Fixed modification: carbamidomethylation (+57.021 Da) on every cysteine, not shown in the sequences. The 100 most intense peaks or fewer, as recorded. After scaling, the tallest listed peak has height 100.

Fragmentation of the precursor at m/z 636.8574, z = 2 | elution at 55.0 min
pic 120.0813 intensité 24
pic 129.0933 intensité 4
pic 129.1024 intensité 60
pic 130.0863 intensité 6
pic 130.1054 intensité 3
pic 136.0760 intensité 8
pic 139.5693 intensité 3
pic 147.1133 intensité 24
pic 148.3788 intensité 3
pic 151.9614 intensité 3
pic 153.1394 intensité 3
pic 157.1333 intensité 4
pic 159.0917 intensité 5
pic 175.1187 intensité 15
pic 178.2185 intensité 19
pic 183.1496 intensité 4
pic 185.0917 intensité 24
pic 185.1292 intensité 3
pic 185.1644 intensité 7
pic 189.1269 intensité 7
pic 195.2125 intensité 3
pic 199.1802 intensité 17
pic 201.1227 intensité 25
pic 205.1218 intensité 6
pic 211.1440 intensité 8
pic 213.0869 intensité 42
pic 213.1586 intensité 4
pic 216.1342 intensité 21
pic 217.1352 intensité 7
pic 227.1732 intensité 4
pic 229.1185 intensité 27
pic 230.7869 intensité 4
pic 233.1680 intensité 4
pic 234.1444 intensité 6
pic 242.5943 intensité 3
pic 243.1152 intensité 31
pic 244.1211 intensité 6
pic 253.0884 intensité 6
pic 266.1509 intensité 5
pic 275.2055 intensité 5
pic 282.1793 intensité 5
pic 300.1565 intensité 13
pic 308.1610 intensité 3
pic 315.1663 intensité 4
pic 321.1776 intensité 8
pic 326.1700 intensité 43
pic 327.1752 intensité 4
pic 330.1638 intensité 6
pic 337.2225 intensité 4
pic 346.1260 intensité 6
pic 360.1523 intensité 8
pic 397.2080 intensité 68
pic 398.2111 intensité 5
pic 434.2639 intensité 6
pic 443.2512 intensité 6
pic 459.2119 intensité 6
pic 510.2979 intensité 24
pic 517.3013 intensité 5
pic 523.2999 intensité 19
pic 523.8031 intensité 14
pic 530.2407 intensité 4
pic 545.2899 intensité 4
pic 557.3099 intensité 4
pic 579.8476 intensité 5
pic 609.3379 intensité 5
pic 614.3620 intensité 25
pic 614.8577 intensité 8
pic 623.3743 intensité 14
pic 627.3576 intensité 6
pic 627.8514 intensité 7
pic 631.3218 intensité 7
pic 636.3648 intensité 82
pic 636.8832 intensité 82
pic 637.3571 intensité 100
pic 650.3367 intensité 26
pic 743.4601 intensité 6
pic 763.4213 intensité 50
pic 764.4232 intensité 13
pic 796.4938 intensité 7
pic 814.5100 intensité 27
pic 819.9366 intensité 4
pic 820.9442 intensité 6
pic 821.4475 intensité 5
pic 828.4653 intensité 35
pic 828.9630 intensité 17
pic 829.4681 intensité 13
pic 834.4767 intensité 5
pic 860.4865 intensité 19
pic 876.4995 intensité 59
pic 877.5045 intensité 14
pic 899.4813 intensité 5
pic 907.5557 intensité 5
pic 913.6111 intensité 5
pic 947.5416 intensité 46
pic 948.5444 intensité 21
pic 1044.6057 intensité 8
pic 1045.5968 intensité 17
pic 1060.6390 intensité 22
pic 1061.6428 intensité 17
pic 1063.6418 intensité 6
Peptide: DPLAILSEISKS (very strong, 99%)
Mods: none
Elemental formula: C56H97N13O20
Calculated monoisotopic mass: 1271.6973 Da
Intensity explained: 41%
Bonds covered: 8 of 11
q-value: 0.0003
Peptide ends: one end was not made by the enzyme
Residues the ladder does not order: D1-P2, S7-E8, K11-S12
What each peak is: 234.1444 is y2 | 321.1776 is y3 | 434.2639 is y4 | 650.3367 is y6 | 763.4213 is y7 | 876.4995 is y8 | 947.5416 is y9 | 1060.6390 is y10 | 213.0869 is b2 | 326.1700 is b3 | 397.2080 is b4 | 510.2979 is b5 | 623.3743 is b6 | 216.1342 is y2-H2O | 545.2899 is y5-H2O | 308.1610 is b3-H2O | 185.0917 is a2 | 627.8514 is p-H2O(2+) | 157.1333 is LA-CO internal | 183.1496 is PL-CO internal | 185.1292 is LA internal | 199.1802 is IL-CO internal | 201.1227 is LS internal | 211.1440 is PL internal | 227.1732 is IL internal | 282.1793 is PLA internal | 330.1638 is LSE internal | 443.2512 is ILSE internal | 217.1352 is y2-H2O iso1 | 327.1752 is b3 iso1 | 398.2111 is b4 iso1 | 764.4232 is y7 iso1 | 877.5045 is y8 iso1 | 948.5444 is y9 iso1 | 1061.6428 is y10 iso1

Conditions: Sample conditions: run type: standard; material: synthetic tryptic peptide pool. MS/MS on Orbitrap Fusion ETD, fragmentation by HCD. Sample: chemically synthesised peptides.